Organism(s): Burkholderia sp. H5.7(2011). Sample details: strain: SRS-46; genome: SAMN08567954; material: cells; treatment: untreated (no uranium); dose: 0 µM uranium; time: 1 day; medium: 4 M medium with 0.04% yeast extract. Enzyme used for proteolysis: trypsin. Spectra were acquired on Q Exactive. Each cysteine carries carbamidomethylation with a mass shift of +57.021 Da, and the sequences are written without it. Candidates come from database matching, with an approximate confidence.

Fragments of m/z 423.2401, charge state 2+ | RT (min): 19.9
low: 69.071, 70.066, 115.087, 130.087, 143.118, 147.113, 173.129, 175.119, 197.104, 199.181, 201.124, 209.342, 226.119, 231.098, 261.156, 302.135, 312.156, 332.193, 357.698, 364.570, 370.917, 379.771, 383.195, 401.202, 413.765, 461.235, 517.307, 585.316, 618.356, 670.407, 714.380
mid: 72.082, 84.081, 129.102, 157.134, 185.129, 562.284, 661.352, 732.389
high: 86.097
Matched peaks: 147.113 y1, 261.156 y2, 332.193 y3, 461.235 y4, 562.284 y5, 661.352 y6, 732.389 y7, 185.129 b2, 129.102 y1-18, 130.087 y1-17, 714.380 y7-18, 157.134 a2, 173.129 int VT-28, 201.124 int VT, 231.098 int TE, 302.135 int TEA, 401.202 int AVTE, 72.082 imm(V), 84.081 imm(K-17), 86.097 imm(L/I)
Best hit: IAVTEANK
Chance of being right: 0.99